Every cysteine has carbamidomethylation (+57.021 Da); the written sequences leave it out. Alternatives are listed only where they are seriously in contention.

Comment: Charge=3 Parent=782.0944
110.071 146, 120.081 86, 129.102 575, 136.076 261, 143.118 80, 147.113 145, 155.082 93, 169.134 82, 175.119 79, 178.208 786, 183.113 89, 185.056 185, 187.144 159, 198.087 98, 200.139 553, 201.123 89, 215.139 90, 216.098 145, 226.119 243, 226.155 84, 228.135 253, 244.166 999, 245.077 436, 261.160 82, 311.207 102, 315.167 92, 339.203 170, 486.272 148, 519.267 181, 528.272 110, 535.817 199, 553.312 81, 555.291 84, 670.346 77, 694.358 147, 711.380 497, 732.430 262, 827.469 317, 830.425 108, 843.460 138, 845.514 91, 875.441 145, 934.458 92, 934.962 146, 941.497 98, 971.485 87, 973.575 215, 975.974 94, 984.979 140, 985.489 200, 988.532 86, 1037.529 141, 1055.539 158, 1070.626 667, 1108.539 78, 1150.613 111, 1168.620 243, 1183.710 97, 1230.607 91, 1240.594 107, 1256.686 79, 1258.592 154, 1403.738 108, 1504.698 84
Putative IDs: no reliable match
Observed mass: 2343.261 Da

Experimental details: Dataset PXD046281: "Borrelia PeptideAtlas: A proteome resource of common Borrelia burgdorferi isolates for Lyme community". Species sampled: Borreliella burgdorferi. Recorded for this sample: run type: fraction series; strain: B31-5A4; extract: total proteome, high pH reversed-phase fractionation; fraction: fraction 10.